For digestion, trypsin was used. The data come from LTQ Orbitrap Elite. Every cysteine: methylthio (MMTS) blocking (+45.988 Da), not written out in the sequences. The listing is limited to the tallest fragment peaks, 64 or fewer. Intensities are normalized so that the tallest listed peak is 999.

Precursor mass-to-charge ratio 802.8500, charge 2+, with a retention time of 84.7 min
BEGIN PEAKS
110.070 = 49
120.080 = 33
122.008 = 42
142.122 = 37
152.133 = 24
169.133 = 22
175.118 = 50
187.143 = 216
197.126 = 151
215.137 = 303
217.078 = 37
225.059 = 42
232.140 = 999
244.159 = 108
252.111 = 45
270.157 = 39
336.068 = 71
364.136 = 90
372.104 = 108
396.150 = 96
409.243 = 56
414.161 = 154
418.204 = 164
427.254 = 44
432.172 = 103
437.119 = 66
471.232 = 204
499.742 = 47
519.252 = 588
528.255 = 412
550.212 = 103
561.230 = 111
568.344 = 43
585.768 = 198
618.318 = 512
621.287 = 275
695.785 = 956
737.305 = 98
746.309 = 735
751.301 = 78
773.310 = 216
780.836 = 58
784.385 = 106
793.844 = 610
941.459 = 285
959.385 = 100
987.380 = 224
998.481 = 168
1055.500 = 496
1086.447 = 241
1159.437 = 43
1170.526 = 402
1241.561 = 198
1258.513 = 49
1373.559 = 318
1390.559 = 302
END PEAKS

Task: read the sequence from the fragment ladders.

The precursor ion at m/z 802.8500 carries charge 2+, so its neutral mass is 1603.685 Da.

For the y series, read from the C-terminus and start from water plus a proton (19.018):
y1 175.118: +156.100 = R
y2 232.140: +57.022 = G
y ion 418.204: +186.064 = a gap that fits W, or A + D, or E + G (order open)
y ion 519.252: +101.048 = T
y ion 618.318: +99.066 = V
y ion 941.459: +323.141 = a gap that fits H + W (order open)
y ion 998.481: +57.022 = G
y ion 1055.500: +57.019 = G
y ion 1170.526: +115.026 = D
y ion 1241.561: +71.035 = A
y ion 1390.559: +148.998 = C(+45.99)
From: last y ion; to: whole peptide (MH+); difference: 214.13 = a gap that fits L/I + T (order open)

Series: b; read from: N-terminus; start: a proton (1.007):
b2 215.137: +214.130 = a gap that fits L/I + T (order open)
b3 364.136: +148.999 = C(+45.99)
b ion 987.380: +623.244 = residues not identified by this step
b ion 1086.447: +99.067 = V
b ion 1373.559: +287.112 = a gap that fits T + W (order open)
MH+ - H2O - last b ion: 213.12 = a gap that fits G + R, or N + V (order open)

The steps fix [214.130 Da]CADGG[323.141 Da]VT[186.064 Da]GR, where a mass stands for residues that they leave open.

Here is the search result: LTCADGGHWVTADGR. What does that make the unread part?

LT weighs 214.132, for the gap of 214.130.
HW weighs 323.138, for the gap of 323.141.
AD weighs 186.064, for the gap of 186.064.
Total: 1603.687 Da calculated, 1603.685 Da from the precursor.

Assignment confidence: 99%
Assignments: 110.070 = immonium H | 175.118 = y1 | 187.143 = a2 | 197.126 = b2-H2O | 215.137 = b2 | 232.140 = y2 | 336.068 = int(CAD) | 364.136 = b3 | 418.204 = y4 | 437.119 = int(TCAD) | 471.232 = y8++ | 499.742 = y9++ | 519.252 = y5 | 528.255 = y10++ | 585.768 = y11++ | 618.318 = y6 | 621.287 = y12++ | 695.785 = y13++ | 737.305 = y14-H2O++ | 746.309 = y14++ | 793.844 = prec-H2O++ | 941.459 = y8 | 959.385 = a9 | 987.380 = b9 | 998.481 = y9 | 1055.500 = y10 | 1086.447 = b10 | 1170.526 = y11 | 1241.561 = y12 | 1373.559 = b13 | 1390.559 = y13